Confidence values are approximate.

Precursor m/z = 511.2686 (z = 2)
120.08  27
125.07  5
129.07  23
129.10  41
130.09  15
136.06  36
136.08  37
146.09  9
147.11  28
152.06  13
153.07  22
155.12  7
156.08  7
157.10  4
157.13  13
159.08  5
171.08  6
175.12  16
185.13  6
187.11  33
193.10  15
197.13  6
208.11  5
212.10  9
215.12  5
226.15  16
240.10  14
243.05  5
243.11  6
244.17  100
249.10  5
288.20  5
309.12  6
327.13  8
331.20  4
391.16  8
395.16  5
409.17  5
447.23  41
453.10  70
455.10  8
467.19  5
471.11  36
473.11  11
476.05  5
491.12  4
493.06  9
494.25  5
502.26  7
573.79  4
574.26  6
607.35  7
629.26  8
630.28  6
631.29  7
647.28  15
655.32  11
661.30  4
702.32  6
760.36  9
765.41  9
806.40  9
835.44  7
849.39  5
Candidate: QQSASYIPK
Match probability: 99%
PTMs: none | Chemical formula: C45H72N12O15 | Calculated monoisotopic mass: 1020.5240 Da | Explained intensity: 39% | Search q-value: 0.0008 | Protein match: Serine/threonine-protein kinase LATS1 (LATS1, O95835) | Location: 1021-1029 | Neutral mass: 1020.523 Da | Order not shown by the fragments: S3-A4, S5-I7
Peak identities: y1-H2O = 129.10 | y1-NH3 = 130.09 | Imm-Y = 136.08 | y1 = 147.11 | y2-H2O = 226.15 | b2-NH3 = 240.10 | y2 = 244.17 | b3-NH3 = 327.13 | internal SASY = 409.17 | y8^2+ = 447.23 | p-H2O^2+ = 502.26 | y5 = 607.35 | b6-H2O = 647.28 | b7-H2O = 760.36 | y7 = 765.41

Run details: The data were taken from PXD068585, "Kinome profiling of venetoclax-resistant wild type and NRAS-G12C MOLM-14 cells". Source species: Homo sapiens. Recorded for this sample: strain: MOLM-14; material: cells; genotype: NRAS G12C; extract: multiplexed kinase inhibitor bead enrichment. Proteins were subjected to digestion with trypsin. Acquisition details: instrument Q Exactive HF, fragmentation HCD.